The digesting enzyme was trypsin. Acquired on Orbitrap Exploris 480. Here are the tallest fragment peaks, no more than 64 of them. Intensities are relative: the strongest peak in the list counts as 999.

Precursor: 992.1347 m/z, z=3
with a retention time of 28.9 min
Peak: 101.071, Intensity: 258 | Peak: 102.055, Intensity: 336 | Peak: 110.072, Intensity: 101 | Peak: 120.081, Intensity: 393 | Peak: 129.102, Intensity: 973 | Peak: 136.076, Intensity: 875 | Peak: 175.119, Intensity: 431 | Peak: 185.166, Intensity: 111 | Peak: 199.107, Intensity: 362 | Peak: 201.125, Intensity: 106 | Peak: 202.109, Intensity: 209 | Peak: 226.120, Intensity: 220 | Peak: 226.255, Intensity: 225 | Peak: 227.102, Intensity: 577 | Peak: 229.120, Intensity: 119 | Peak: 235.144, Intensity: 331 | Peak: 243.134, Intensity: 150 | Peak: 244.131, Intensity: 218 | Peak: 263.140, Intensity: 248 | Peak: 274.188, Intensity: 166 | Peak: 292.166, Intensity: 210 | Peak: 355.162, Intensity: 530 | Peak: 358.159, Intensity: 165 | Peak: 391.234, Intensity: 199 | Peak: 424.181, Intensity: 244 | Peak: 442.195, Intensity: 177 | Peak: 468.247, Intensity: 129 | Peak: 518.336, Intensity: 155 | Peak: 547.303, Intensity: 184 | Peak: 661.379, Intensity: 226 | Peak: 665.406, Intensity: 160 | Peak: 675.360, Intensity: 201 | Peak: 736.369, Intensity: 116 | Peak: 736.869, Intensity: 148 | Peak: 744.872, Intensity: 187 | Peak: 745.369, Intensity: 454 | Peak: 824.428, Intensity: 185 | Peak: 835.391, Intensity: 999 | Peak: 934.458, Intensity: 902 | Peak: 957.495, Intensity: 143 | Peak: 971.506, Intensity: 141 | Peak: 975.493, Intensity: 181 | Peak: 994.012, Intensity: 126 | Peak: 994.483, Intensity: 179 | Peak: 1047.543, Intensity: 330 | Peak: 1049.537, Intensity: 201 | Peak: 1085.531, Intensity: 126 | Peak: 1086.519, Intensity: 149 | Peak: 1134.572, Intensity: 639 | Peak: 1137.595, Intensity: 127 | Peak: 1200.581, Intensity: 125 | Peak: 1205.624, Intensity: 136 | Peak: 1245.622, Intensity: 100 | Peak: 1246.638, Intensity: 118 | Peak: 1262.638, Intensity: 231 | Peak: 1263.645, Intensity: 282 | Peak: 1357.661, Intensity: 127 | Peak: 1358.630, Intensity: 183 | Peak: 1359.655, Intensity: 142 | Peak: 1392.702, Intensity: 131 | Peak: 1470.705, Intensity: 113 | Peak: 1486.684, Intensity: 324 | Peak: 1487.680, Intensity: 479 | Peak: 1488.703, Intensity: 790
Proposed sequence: KYLLFC(cam)MENSAEPEQSLVC(cam)QC(cam)LVR (high, 99%)
Modified residues: carbamidomethylation on C6, carbamidomethylation on C19 and carbamidomethylation on C21
Formula: C127H204N34O40S4
Theoretical neutral mass: 2973.3857 Da
Order not fixed by the main ion series: K1-Y2, C6-E8, N9-E12, P13-E14, C21-L22
Peak identities:
| m/z | ion |
|---|---|
| 101.07 | imm. Q |
| 102.06 | imm. E |
| 120.08 | imm. F |
| 136.08 | imm. Y |
| 175.12 | y1 |
| 199.11 | int EP-28 |
| 201.13 | int SL |
| 227.10 | int EP |
| 274.19 | y2 |
| 292.17 | b2 |
| 355.16 | int PEQ |
| 442.20 | int PEQS |
| 518.34 | b4 |
| 547.30 | y4 |
| 665.41 | b5 |
| 675.36 | y5 |
| 736.37 | y12-17^2+ |
| 736.87 | y12-17^2+ M+1 |
| 744.87 | y12^2+ |
| 835.39 | y6 |
| 934.46 | y7 |
| 1047.54 | y8 |
| 1085.53 | b8 |
| 1134.57 | y9 |
| 1245.62 | y10-17 |
| 1262.64 | y10 |
| 1263.65 | y10 M+1 |
| 1470.71 | y12-18 |
| 1486.68 | b12 |
| 1487.68 | b12 M+1 |